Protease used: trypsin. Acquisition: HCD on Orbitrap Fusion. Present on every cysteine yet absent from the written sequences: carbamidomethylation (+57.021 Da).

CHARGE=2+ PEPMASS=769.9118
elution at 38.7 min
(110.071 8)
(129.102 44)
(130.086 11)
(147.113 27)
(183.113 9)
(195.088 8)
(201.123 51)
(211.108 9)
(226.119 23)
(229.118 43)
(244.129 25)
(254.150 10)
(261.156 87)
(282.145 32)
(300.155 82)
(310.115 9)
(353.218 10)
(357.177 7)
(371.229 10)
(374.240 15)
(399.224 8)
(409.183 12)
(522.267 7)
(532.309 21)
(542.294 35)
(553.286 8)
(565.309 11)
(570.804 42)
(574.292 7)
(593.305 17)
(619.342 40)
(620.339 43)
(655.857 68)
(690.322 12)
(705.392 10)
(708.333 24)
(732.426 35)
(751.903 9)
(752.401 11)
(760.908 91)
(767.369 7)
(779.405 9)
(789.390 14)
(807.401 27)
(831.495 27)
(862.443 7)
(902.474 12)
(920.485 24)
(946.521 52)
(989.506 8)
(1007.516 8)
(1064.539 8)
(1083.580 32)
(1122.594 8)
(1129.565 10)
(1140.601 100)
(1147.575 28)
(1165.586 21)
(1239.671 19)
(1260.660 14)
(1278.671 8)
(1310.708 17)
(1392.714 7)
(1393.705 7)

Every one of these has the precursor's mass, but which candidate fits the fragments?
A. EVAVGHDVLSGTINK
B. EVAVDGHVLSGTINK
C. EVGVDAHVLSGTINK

A: EVAVGHDVLSGTINK. In terms of matched b and y ions, the counts are 29 for A, 25 for B and 19 for C.

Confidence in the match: almost certain, 99%
Peaks accounted for: 147.11 is y1+ | 261.16 is y2+ | 374.24 is y3+ | 532.31 is y5+ | 619.34 is y6+ | 732.43 is y7+ | 831.50 is y8+ | 946.52 is y9+ | 1083.58 is y10+ | 542.29 is y10++ | 1140.60 is y11+ | 570.80 is y11++ | 1239.67 is y12+ | 620.34 is y12++ | 1310.71 is y13+ | 655.86 is y13++ | 705.39 is y14++ | 229.12 is b2+ | 300.16 is b3+ | 399.22 is b4+ | 593.31 is b6+ | 708.33 is b7+ | 807.40 is b8+ | 920.49 is b9+ | 1007.52 is b10+ | 1064.54 is b11+ | 1165.59 is b12+ | 1278.67 is b13+ | 1392.71 is b14+ | 129.10 is y1-H2O+ | 130.09 is y1-NH3+ | 244.13 is y2-NH3+ | 1122.59 is y11-H2O+ | 211.11 is b2-H2O+ | 282.15 is b3-H2O+ | 690.32 is b7-H2O+ | 789.39 is b8-H2O+ | 902.47 is b9-H2O+ | 989.51 is b10-H2O+ | 1147.58 is b12-H2O+ | 574.29 is b12-H2O++ | 1260.66 is b13-H2O+ | 201.12 is a2+ | 371.23 is a4+ | 565.31 is a6+ | 779.41 is a8+ | 760.91 is precursor-H2O++ | 195.09 is int. GH | 310.12 is int. GHD | 409.18 is int. VGHD | 110.07 is Imm-H | 1393.71 is b14+ iso1